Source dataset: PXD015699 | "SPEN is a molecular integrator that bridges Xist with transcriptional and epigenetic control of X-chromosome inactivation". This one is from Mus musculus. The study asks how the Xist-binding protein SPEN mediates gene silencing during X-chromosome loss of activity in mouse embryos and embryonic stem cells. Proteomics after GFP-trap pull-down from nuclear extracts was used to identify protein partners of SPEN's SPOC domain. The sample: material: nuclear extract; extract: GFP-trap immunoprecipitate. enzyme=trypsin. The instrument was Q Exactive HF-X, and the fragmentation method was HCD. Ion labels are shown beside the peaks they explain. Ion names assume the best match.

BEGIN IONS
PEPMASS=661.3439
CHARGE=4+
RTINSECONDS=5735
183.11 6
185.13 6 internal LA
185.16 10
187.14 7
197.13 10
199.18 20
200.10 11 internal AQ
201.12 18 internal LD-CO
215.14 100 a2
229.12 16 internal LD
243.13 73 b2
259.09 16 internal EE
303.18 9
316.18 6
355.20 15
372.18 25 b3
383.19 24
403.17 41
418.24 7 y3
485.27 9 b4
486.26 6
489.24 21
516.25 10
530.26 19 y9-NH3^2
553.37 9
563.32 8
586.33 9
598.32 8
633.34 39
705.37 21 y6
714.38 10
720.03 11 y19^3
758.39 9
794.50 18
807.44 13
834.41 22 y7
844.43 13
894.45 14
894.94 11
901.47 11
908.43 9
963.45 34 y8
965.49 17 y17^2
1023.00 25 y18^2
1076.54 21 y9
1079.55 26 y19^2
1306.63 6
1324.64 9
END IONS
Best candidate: LEEILDEANRLAAQLEECALKDR, 90%
Elemental formula: C111H188N32O40S
Calculated mass: 2641.3381 Da
Backbone bonds with an ion: 10 of 22
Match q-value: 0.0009
Protein: Proline/serine-rich coiled-coil protein 1 (Psrc1, Q9D0P7)
Residues: 74-96